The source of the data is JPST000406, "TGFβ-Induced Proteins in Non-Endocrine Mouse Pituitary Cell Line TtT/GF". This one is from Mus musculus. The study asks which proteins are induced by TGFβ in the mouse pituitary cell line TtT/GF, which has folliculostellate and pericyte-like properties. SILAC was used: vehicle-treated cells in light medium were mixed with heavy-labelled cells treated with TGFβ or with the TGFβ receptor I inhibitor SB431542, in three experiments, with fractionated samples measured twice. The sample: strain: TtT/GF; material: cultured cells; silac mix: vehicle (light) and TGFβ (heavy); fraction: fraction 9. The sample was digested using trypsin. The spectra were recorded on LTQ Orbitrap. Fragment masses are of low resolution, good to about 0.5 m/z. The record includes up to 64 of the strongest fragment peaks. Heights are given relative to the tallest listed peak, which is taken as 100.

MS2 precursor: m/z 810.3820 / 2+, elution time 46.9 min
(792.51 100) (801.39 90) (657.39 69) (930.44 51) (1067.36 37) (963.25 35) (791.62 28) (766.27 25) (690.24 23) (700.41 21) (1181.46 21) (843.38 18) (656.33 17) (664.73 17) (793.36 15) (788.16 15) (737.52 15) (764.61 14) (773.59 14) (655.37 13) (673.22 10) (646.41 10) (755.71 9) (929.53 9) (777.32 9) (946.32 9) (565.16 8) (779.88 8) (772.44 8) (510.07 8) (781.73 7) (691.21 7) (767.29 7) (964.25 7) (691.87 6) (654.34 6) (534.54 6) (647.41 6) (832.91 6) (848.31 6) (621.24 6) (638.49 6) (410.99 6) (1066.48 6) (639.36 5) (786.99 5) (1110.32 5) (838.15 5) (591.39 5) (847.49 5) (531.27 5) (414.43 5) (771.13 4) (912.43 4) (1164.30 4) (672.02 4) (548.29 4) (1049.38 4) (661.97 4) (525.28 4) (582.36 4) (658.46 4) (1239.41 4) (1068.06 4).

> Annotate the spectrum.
{"657.39": "y5", "772.44": "y6 +D", "843.38": "y7 +A", "930.44": "y8 +S", "1067.36": "y9 +H", "1181.46": "y10 +N", "591.39": "y10^2", "664.73": "y11^2 +F", "700.41": "y12^2 +A", "690.24": "b6", "777.32": "b7 +S", "848.31": "b8 +A", "963.25": "b9 +D", "1110.32": "b10 +F", "1239.41": "b11 +E", "912.43": "y8-18", "1049.38": "y9-18", "673.22": "b6-17", "946.32": "b9-17", "801.39": "parent-18^2", "658.46": "y5 iso1", "691.21": "b6 iso1", "964.25": "b9 iso1"}

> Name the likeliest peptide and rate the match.
GYAFNHSADFETVR[Label:13C(6)] [near certain]

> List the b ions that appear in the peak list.
b6, b7, b8, b9, b10 and b11.